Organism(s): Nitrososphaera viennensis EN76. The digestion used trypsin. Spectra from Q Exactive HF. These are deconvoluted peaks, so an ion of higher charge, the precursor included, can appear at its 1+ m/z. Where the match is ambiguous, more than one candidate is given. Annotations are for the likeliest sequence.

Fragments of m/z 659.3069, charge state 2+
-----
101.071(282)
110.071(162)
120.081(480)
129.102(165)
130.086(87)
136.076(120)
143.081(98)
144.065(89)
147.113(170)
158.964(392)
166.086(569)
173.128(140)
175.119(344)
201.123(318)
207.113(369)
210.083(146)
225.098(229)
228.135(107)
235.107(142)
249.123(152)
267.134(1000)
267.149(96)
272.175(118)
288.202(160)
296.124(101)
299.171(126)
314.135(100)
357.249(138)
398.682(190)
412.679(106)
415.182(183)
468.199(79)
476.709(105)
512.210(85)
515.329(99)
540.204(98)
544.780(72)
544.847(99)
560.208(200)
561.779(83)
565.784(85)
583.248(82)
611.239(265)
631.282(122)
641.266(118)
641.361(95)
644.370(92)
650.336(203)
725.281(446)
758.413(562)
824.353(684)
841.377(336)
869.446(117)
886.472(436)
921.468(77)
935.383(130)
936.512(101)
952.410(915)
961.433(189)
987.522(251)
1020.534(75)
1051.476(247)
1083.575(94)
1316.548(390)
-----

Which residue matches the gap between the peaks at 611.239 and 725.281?
The distance between the peaks is 114.042, which fits the residue mass of asparagine (N), 114.043.

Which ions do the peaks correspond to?
166.086  y1
267.134  y2
540.204  b5
611.239  b6
725.281  b7
824.353  b8
412.679  b8^2
952.410  b9
476.709  b9^2
1051.476  b10
249.123  y2-H2O
935.383  b9-NH3
468.199  b9-NH3^2
512.210  a5
583.248  a6
101.071  Q immonium
110.071  H immonium
120.081  F immonium

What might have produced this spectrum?
ADDTHANVQVTF
How sure: 0.99

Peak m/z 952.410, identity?
m/z 952.410 corresponds to b9, i.e. the first 9 residues (ADDTHANVQ), charge 1+.

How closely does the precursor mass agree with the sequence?
The error is -0.3 ppm, given a calculated m/z of 659.3071.

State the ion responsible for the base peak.
You are looking at y2 at m/z 267.134, which corresponds to the last 2 residues (TF), charge 1+.

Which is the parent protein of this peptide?
Water stress and hypersensitive response domain-containing protein (NVIE_027880, A0A060HPK0), residues 62 to 73.